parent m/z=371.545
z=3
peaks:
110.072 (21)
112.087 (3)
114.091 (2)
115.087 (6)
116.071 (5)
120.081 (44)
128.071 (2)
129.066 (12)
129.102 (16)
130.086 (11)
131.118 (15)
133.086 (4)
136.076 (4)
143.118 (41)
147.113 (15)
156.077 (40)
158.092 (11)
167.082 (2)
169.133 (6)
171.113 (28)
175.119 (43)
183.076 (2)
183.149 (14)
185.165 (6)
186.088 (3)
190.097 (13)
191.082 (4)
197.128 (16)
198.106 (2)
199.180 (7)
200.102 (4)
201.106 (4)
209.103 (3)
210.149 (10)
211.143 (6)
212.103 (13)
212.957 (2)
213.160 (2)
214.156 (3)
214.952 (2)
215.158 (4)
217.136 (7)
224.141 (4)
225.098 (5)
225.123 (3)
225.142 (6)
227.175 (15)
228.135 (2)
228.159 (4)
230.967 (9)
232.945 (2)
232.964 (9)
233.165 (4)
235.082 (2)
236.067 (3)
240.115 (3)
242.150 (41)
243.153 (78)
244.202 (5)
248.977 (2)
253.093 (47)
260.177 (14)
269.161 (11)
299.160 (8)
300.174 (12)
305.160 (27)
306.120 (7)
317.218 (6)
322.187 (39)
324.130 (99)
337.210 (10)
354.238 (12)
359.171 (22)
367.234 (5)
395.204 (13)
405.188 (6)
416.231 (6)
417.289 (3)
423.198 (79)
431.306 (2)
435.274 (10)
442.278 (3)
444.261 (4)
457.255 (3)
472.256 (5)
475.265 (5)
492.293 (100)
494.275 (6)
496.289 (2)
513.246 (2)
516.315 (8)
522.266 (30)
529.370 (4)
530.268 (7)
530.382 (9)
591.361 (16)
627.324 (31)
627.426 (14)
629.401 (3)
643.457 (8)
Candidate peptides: {"DHAVVVGIFR": "99%"}
Observed mass: 1111.613 Da
Assigned peaks:
492.293: y4
324.130: b3
423.198: b4
253.093: b2
120.081: immonium F
175.119: y1
143.118: int AV-CO
322.187: y2
522.266: b5
171.113: int AV
305.160: y2-NH3
110.072: immonium H
591.361: y5
212.103: b4²⁺
395.204: a4
158.092: y1-NH3
435.274: y3
306.120: b3-H2O
405.188: b4-H2O
494.275: a5
475.265: y4-NH3
225.098: a2
209.103: int HA
112.087: immonium R-NH3
235.082: b2-H2O

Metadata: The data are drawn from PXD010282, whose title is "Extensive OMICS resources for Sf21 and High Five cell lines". Species listed for the study: Spodoptera frugiperda and Trichoplusia ni. Conditions of this sample: strain: Sf21; material: cells; extract: tryptic peptides, high pH reversed-phase prefractionated; method: MaxQuant Andromeda peak list, HCD FTMS. The proteins were cleaved with trypsin. These are deconvoluted peaks, so an ion of higher charge, the precursor included, can appear at its 1+ m/z.